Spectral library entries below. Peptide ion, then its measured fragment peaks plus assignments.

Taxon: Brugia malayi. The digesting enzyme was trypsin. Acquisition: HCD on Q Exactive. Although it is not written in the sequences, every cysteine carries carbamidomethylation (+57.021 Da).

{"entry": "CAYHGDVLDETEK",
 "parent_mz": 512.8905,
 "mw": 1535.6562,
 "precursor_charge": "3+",
 "moz": [101.071, 102.055, 110.071, 113.071, 116.016, 116.070, 120.080, 129.102, 130.086, 133.042, 136.075, 141.065, 141.101, 143.117, 147.112, 152.070, 157.096, 158.092, 166.060, 173.128, 175.118, 181.060, 183.112, 187.053, 187.107, 195.087, 201.122, 203.102, 204.079, 211.107, 213.086, 214.118, 217.081, 228.133, 229.117, 231.096, 232.074, 240.133, 245.076, 258.143, 273.133, 276.154, 292.103, 301.128, 310.114, 328.112, 352.624, 377.201, 473.175, 488.233, 506.245, 515.168, 519.286, 621.269, 634.312, 687.216, 704.242, 717.383, 734.351, 786.285, 797.376, 798.366, 803.309, 1005.462],
 "ab": [6, 16, 100, 7, 7, 6, 13, 41, 32, 13, 35, 9, 6, 11, 32, 24, 6, 6, 6, 6, 19, 6, 14, 11, 6, 10, 8, 12, 25, 7, 8, 9, 16, 8, 7, 7, 10, 9, 13, 17, 7, 6, 11, 17, 21, 10, 10, 12, 10, 6, 8, 6, 21, 33, 8, 16, 19, 6, 13, 7, 15, 6, 17, 6],
 "annotation": ["", "immonium E", "immonium H", "", "", "", "", "y1-18", "y1-17", "a1", "immonium Y", "", "", "", "y1", "", "", "", "", "", "", "", "", "", "", "int HG", "int LD-28", "int ET-28", "a2", "", "int ET-18", "", "int DE-28", "", "int LD", "int ET", "b2", "", "int DE", "y2-18", "int YH-28", "y2", "", "int YH", "int HGD", "", "b6(2+)", "y3", "int YHGD", "y4-18", "y4", "", "", "y5", "", "", "b6", "", "y6", "", "", "", "b7", "y9"]}
Posterior probability: 0.99

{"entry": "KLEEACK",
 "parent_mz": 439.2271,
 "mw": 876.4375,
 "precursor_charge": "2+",
 "moz": [101.108, 102.055, 110.072, 115.087, 116.017, 116.071, 126.092, 128.071, 129.066, 129.102, 130.086, 133.043, 143.082, 147.113, 152.143, 155.081, 155.118, 158.093, 169.061, 173.092, 175.119, 179.049, 183.076, 195.077, 195.113, 197.165, 199.108, 204.080, 213.087, 214.192, 215.048, 215.139, 216.134, 224.175, 225.160, 226.119, 231.097, 232.075, 241.082, 242.186, 243.134, 246.127, 259.092, 271.123, 272.106, 284.124, 289.133, 290.117, 307.143, 312.119, 329.145, 330.130, 361.118, 372.176, 378.181, 430.712, 443.212, 489.212, 507.223, 571.309, 618.256, 636.265, 731.338, 749.350],
 "ab": [6, 6, 3, 4, 5, 4, 2, 2, 2, 100, 21, 24, 2, 18, 3, 4, 3, 3, 2, 2, 5, 3, 4, 3, 2, 14, 3, 3, 2, 2, 4, 12, 3, 4, 5, 2, 3, 6, 5, 4, 15, 2, 8, 3, 5, 2, 8, 6, 33, 5, 2, 4, 2, 7, 16, 24, 3, 6, 11, 3, 8, 23, 3, 38],
 "annotation": ["a1", "immonium E", "", "", "", "", "", "", "", "y1-18", "y1-17", "immonium C(cam)", "", "y1", "", "", "", "", "", "", "", "", "", "", "", "", "", "int AC-28", "", "a2", "", "int LE-28", "", "b2-18", "b2-17", "", "int EE-28", "int AC", "int EE-18", "b2", "int LE", "", "int EE", "", "", "", "y2-18", "y2-17", "y2", "int EEA-18", "", "int EEA", "int EAC", "int LEE", "y3", "precursor-17(2+)", "int LEEA", "y4-18", "y4", "b5", "y5-18", "y5", "b6", "y6"]}
Posterior probability: 0.99

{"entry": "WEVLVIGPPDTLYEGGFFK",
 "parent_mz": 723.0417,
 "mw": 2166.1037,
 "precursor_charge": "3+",
 "moz": [101.071, 102.055, 103.054, 110.071, 120.081, 127.086, 129.102, 130.065, 130.086, 132.081, 133.043, 136.075, 141.102, 143.117, 147.112, 155.081, 159.091, 169.060, 169.097, 169.133, 170.059, 171.149, 173.128, 175.118, 183.148, 185.164, 186.123, 187.071, 187.144, 197.128, 201.123, 213.087, 213.159, 215.138, 216.101, 226.118, 229.117, 230.077, 233.164, 246.126, 254.149, 260.196, 288.133, 294.180, 299.101, 300.155, 310.139, 316.128, 343.159, 397.207, 415.197, 528.279, 555.291, 573.312, 627.348, 684.327, 685.831, 847.394, 876.939, 886.425, 898.466, 960.477, 1145.616, 1273.607],
 "ab": [7, 9, 7, 27, 100, 20, 45, 22, 10, 8, 6, 41, 23, 11, 20, 14, 32, 12, 26, 6, 6, 12, 14, 10, 7, 14, 6, 25, 6, 8, 17, 11, 10, 8, 10, 7, 9, 8, 10, 8, 7, 6, 7, 7, 6, 8, 7, 28, 6, 16, 18, 8, 9, 56, 8, 10, 13, 23, 6, 7, 6, 6, 36, 12],
 "annotation": ["", "immonium E", "", "", "immonium F", "", "y1-18", "", "y1-17", "", "", "immonium Y", "", "", "y1", "", "immonium W", "", "", "", "", "", "", "", "", "", "", "", "", "", "", "", "", "", "", "", "", "", "", "", "", "", "a2", "y2", "", "", "int PPD", "b2", "", "", "b3", "b4", "y5", "", "b5", "y6", "y12(2+)", "y7", "", "", "", "y8", "", "y11"]}
Posterior probability: 0.99

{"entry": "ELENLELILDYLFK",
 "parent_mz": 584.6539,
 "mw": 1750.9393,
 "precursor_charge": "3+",
 "moz": [102.055, 103.588, 120.081, 129.102, 136.075, 142.920, 147.113, 161.007, 175.286, 180.105, 197.128, 199.180, 203.930, 215.139, 225.123, 229.118, 243.133, 244.092, 251.102, 266.355, 279.097, 292.222, 294.180, 309.774, 354.165, 392.181, 407.263, 465.027, 466.148, 468.208, 481.593, 570.326, 581.290, 685.351, 689.408, 696.783, 711.320, 728.344, 748.420, 798.436, 911.520, 1167.868, 1484.336],
 "ab": [20, 10, 13, 14, 100, 9, 18, 9, 11, 12, 15, 52, 11, 19, 13, 11, 25, 17, 42, 12, 22, 10, 76, 10, 12, 49, 12, 12, 11, 40, 12, 20, 13, 41, 11, 14, 13, 12, 11, 77, 13, 12, 12],
 "annotation": ["a1", "", "immonium F", "y1-18", "immonium Y", "", "y1", "", "", "", "", "", "", "a2", "b2-18", "int LD", "b2", "int EN", "int DY-28", "", "int DY", "", "y2", "", "b3-18", "int LDY", "y3", "", "", "b4-18", "", "y4", "b5-18", "y5", "", "", "b6-17", "b6", "", "y6", "y7", "", ""]}
Posterior probability: 0.99

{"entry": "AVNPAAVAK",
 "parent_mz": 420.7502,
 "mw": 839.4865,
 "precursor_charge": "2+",
 "moz": [110.071, 115.087, 129.102, 130.086, 141.102, 143.117, 147.112, 149.023, 157.097, 169.097, 171.112, 178.098, 184.108, 185.092, 195.076, 199.180, 200.139, 212.102, 214.118, 218.149, 224.102, 227.175, 238.118, 240.133, 246.898, 249.086, 250.117, 265.129, 266.113, 268.164, 278.676, 283.139, 285.155, 292.128, 297.665, 298.887, 299.134, 307.168, 311.171, 311.207, 315.202, 317.217, 318.670, 327.184, 330.913, 335.697, 337.150, 339.202, 354.176, 382.244, 388.254, 402.233, 410.239, 436.217, 453.245, 459.292, 516.275, 524.280, 556.344, 613.329, 670.386, 681.352, 682.354, 780.422],
 "ab": [2, 1, 18, 10, 8, 100, 17, 23, 2, 23, 39, 2, 2, 4, 6, 27, 2, 20, 4, 19, 2, 5, 4, 30, 1, 4, 4, 1, 5, 1, 7, 11, 5, 1, 9, 2, 4, 11, 2, 10, 11, 8, 11, 2, 10, 8, 9, 8, 14, 3, 5, 5, 5, 3, 6, 7, 3, 2, 43, 32, 40, 1, 2, 4],
 "annotation": ["", "", "y1-18", "y1-17", "int PA-28", "a2", "y1", "", "", "int PA", "b2", "", "int NP-28", "", "", "", "y2-18", "int NP", "int VN", "y2", "", "", "", "int PAA", "", "", "", "", "", "", "y6(2+)", "int NPA", "b3", "", "", "", "", "", "int VNP", "", "", "y3", "", "y7-17(2+)", "", "y7(2+)", "", "int PAAV", "int NPAA", "", "y4", "", "int PAAVA", "b5-17", "b5", "y5", "", "b6", "y6", "", "y7", "", "", ""]}
Posterior probability: 0.99